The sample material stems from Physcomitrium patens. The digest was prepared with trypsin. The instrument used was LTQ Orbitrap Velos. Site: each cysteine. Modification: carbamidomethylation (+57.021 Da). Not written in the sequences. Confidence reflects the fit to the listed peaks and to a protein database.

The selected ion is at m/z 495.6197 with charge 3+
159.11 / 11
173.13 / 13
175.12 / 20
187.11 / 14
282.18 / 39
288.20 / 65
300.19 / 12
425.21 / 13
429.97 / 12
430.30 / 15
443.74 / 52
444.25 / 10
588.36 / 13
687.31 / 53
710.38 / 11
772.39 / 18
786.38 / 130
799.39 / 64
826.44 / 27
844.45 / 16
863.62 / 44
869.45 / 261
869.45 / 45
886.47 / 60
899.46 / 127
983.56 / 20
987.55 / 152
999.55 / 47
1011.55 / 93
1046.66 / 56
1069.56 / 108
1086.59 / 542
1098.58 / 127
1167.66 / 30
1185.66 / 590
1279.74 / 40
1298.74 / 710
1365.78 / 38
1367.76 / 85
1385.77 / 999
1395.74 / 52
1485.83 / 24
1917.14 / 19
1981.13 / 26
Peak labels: 159.11 a2, 175.12 y1, 187.11 b2, 282.18 b3-H2O, 288.20 y2, 300.19 b3, 443.74 y7^2, 772.39 y6-NH3, 869.45 y7-NH3, 886.47 y7, 999.55 y8, 1069.56 y9-NH3, 1086.59 y9, 1185.66 y10, 1298.74 y11, 1367.76 y12-H2O, 1385.77 y12
Best match: VSLVSIPSREELR, probability 99%
Modified residues: none | Intensity explained: 74% | Cleavages seen: 8 of 12 | Neutral mass: 1483.837 Da | Order taken from the database: P7-E11